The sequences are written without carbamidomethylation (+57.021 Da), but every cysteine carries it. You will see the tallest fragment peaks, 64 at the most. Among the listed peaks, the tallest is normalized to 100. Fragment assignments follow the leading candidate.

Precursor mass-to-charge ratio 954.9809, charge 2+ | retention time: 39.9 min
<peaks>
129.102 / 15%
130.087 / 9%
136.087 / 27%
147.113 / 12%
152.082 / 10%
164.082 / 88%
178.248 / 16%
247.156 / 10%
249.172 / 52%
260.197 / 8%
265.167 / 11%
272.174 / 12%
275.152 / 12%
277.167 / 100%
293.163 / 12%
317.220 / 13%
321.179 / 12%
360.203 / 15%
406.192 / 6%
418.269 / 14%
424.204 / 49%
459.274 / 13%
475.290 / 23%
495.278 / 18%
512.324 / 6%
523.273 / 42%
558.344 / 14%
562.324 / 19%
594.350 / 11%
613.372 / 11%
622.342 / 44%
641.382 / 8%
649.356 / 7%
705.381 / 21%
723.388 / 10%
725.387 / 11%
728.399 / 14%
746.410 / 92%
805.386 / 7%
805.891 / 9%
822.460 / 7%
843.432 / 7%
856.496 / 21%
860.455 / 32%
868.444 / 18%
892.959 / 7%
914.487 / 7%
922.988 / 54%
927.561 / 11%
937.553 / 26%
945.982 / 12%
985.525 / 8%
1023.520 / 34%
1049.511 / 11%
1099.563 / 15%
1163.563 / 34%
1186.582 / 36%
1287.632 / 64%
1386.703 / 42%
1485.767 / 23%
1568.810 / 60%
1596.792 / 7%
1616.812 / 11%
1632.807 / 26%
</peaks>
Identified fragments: 147.113 -> y1 +K | 260.197 -> y2 +I | 317.220 -> y3 +G | 418.269 -> y4 +T | 475.290 -> y5 +G | 562.324 -> y6 +S | 649.356 -> y7 +S | 746.410 -> y8 +P | 860.455 -> y9 +N | 1023.520 -> y10 +Y | 1186.582 -> y11 +Y | 1287.632 -> y12 +T | 1386.703 -> y13 +V | 1485.767 -> y14 +V | 1632.807 -> y15 +M[Oxidation] | 164.082 -> b1 +[Delta:H(2)C(2)]-H | 277.167 -> b2 +I | 424.204 -> b3 +M[Oxidation] | 523.273 -> b4 +V | 622.342 -> b5 +V | 723.388 -> b6 +T | 1049.511 -> b8 +YY | 1163.563 -> b9 +N | 129.102 -> y1-H2O | 130.087 -> y1-NH3 | 728.399 -> y8-H2O | 843.432 -> y9-NH3 | 1568.810 -> y15-CH4SO | 360.203 -> b3-CH4SO | 406.192 -> b3-H2O | 459.274 -> b4-CH4SO | 558.344 -> b5-CH4SO | 705.381 -> b6-H2O | 822.460 -> b7-CH4SO | 868.444 -> b7-H2O | 985.525 -> b8-CH4SO | 1099.563 -> b9-CH4SO | 136.087 -> a1 | 249.172 -> a2 | 495.278 -> a4 | 594.350 -> a5 | 922.988 -> p-CH4SO^2+ | 945.982 -> p-H2O^2+
ID: [Delta:H(2)C(2)]-HIM[Oxidation]VVTYYNPSSGTGIK - 90%
Monoisotopic mass: 1907.9451 Da | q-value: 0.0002 | Order not fixed by the main ion series: none

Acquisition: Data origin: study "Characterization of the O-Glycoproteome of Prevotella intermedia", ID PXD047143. The sample under study is from Prevotella intermedia ATCC 25611 = DSM 20706. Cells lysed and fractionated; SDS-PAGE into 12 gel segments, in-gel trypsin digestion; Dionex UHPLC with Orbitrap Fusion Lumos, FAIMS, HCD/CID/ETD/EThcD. Peptides were generated by digestion with trypsin. What were the spectra measured on? Orbitrap Fusion Lumos.